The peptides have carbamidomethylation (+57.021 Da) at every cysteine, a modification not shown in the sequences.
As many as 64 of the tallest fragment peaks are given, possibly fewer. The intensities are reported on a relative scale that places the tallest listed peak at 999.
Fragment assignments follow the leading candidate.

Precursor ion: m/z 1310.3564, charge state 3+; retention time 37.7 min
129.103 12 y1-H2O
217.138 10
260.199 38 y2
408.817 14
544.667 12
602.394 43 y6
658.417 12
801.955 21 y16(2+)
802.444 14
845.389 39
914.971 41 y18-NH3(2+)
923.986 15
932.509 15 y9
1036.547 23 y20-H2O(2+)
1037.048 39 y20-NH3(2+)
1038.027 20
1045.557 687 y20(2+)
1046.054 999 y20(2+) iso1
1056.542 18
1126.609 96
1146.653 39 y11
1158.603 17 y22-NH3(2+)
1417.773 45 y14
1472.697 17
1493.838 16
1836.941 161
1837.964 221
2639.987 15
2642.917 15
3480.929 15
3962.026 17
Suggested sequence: KAVADAIRTSLGPKGMDKMIQDGKGDVTITNDGATILK (60%)

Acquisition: The sample analysed here came from Homo sapiens. Fragmentation used: HCD.